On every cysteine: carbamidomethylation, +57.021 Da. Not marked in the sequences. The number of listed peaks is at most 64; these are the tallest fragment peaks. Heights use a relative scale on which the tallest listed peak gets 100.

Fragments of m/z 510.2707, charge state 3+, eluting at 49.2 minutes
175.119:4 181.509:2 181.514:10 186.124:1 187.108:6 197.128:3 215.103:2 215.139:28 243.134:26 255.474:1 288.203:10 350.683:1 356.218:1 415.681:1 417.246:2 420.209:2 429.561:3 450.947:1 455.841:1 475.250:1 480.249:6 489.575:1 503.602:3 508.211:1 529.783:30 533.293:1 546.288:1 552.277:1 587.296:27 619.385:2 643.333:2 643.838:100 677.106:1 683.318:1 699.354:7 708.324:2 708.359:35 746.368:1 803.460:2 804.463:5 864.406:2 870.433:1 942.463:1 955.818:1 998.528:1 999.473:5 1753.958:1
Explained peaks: 175.119: y1+ | 187.108: int. DV-CO | 215.103: int. DV | 215.139: a2+ | 243.134: b2+ | 288.203: y2+ | 356.218: b3+ | 417.246: y3+ | 429.561: y11+++ | 480.249: y8++ | 529.783: y9++ | 546.288: y4+ | 587.296: y10++ | 643.838: y11++ | 699.354: y12-H2O++ | 708.359: y12++ | 746.368: y6+ | 942.463: y8-NH3+
Best hit: LELDVGRAEEEIR
Est. probability: 99%
Formula: C64H109N19O24
Protein: Fibronectin type-III domain-containing protein (CHLRE_08g383101v5, A0A2K3DI75)
Protein positions: 99-111

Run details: Organism: Chlamydomonas reinhardtii. Sample details: strain: CC-4422 (dhc1b-3, mt+); genotype: dhc1b-3 temperature-sensitive dynein-2 heavy chain mutant; material: cilia; treatment: 34 °C for 10 hours, in situ DSSO cross-linking; medium: Tris-acetate-phosphate (TAP); extract: DSSO cross-linked peptides, size exclusion chromatography fraction; fraction: SEC B12. The digest was prepared with trypsin. Note that the instrument was Orbitrap Eclipse.